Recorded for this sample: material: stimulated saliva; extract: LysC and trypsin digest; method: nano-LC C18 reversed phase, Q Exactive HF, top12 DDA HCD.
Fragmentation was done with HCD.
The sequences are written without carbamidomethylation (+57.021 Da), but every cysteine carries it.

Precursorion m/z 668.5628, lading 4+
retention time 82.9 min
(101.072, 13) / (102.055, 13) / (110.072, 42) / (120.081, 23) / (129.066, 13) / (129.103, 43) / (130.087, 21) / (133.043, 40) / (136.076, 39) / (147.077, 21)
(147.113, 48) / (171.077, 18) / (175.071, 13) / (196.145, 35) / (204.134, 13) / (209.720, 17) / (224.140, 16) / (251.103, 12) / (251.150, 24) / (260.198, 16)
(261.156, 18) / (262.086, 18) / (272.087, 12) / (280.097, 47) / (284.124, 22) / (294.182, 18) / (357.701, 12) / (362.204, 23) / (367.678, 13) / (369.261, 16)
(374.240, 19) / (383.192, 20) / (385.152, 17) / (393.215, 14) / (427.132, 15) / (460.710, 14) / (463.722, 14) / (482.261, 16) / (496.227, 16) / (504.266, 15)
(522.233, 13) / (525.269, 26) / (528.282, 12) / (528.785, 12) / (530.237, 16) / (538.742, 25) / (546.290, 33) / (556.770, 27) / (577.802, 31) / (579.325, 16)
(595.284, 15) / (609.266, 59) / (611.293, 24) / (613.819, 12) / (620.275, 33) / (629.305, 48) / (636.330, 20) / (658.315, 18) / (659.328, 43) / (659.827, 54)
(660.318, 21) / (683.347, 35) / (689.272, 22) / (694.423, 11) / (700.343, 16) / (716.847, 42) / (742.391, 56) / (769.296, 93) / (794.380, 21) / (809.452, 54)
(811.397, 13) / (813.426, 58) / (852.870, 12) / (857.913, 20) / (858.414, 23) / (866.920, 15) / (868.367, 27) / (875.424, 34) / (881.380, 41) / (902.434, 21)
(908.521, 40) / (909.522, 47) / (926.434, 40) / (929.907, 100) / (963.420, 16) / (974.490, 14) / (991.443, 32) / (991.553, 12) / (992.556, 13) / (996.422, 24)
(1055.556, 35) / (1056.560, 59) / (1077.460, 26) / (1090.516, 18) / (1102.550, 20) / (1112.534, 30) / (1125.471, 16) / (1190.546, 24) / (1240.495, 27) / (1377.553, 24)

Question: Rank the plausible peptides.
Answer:
  YAHGTVLAPGEVVHDEGAVCSCTGGK (99%)

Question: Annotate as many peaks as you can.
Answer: 929.907 [y18++], 769.296 [y7], 609.266 [y6], 813.426 [b8], 742.391 [b7], 147.113 [y1], 629.305 [b6], 129.103 [y1-H2O], 110.072 [Imm-H], 881.380 [y17++], 133.043 [Imm-C(cam)], 136.076 [Imm-Y], 620.275 [y18+++], 868.367 [y8], 1240.495 [y12], 611.293 [b6-H2O], 996.422 [y10], 1377.553 [y13], 858.414 [b17-H2O++ isotope], 362.204 [y4], 284.124 [internal PGE], 130.087 [y1-NH3], 902.434 [b18++], 383.192 [internal PGEV], 857.913 [b17-H2O++], 261.156 [y3], 385.152 [y7++], 530.237 [b5], 1125.471 [y11], 482.261 [internal PGEVV], 866.920 [b17++], 204.134 [y2], 522.233 [y5], 102.055 [Imm-E], 852.870 [y16++]

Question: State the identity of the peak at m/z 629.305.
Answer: For m/z 629.305, the assignment is b6: the first 6 residues (YAHGTV), charge 1+.